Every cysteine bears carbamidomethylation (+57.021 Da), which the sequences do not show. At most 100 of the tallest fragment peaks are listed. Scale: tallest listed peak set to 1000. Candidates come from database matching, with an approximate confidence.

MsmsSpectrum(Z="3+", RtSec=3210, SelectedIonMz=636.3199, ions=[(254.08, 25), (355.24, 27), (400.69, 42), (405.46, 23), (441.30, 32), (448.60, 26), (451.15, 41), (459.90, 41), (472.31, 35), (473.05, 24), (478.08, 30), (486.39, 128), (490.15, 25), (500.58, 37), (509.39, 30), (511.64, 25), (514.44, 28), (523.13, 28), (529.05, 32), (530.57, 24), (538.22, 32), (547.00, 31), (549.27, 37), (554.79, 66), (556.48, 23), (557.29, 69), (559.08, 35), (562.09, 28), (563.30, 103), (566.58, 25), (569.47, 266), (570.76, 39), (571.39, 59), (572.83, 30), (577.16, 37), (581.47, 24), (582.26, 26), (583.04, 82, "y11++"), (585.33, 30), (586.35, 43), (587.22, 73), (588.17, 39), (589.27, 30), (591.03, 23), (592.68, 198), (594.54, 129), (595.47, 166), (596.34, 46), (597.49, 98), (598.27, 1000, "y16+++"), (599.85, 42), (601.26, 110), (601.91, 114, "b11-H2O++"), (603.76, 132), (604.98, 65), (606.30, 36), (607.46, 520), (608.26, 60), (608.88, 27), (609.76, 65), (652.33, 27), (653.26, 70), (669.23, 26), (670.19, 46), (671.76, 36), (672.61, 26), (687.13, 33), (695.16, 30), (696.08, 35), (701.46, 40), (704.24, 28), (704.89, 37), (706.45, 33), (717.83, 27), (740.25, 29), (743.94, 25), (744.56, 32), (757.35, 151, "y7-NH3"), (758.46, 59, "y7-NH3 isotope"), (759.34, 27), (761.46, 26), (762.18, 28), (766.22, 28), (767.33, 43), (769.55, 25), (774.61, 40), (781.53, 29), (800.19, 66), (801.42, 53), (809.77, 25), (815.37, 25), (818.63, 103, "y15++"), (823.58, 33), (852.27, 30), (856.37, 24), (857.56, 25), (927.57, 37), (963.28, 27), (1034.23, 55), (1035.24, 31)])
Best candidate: DRNNENGYAVSVGRIRS
Est. probability: 99%
Other candidates: nothing close
PTMs: none | Molecular formula: C77H127N29O28 | Theoretical neutral mass: 1905.9405 Da | Mass error: -1.4 ppm | Matched intensity: 24% | Bonds covered: 3 of 16 | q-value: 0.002 | Protein: Aspartate-semialdehyde dehydrogenase (hom2, P78780) | Taxon: Schizosaccharomyces pombe | Neutral mass: 1905.938 Da | Order not fixed by the main ion series: N3-N6, G7-S17

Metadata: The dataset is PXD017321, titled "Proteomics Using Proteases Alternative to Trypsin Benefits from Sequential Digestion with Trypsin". Sample organism: Schizosaccharomyces pombe OY26. Recorded for this sample: strain: oy26; material: whole cell lysate; extract: in-gel digest with AspN. The proteins underwent Asp-N digestion. Instrument used: LTQ Orbitrap Elite. Fragmentation used: CID. MS2 resolution: low (0.5 m/z tolerance).